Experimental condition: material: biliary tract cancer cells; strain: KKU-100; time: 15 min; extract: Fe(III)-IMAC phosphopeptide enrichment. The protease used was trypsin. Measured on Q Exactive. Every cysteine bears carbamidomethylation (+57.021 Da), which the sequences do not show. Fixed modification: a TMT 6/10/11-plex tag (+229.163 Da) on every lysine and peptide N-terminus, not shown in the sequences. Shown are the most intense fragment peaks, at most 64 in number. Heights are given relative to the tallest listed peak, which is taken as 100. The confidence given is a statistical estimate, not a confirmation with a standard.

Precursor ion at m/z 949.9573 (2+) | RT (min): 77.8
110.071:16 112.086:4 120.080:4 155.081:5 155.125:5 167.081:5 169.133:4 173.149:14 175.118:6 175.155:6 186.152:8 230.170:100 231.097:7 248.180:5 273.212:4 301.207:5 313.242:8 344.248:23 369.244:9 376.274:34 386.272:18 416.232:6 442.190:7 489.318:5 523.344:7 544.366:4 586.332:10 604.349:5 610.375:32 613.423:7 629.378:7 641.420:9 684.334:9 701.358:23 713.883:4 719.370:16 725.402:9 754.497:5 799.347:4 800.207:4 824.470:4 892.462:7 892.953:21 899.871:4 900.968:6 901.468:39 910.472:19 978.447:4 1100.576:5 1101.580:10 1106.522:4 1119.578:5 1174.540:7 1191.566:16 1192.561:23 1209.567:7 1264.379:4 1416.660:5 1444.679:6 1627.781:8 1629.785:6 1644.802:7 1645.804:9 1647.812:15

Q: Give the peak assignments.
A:
112.086 → immonium R-NH3
120.080 → immonium F
230.170 → cleaved tag
376.274 → y1
386.272 → b1
489.318 → a2
523.344 → y2
586.332 → b3-H3PO4
610.375 → y3
701.358 → b4-H3PO4
725.402 → y4
824.470 → y5
900.968 → parent-H3PO4(2+)
1100.576 → y7
1191.566 → b8-H3PO4
1192.561 → b8-H3PO4 isotope

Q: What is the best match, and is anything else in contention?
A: RMS[+79.9663]DEFVDSFK
Probability correct: 99%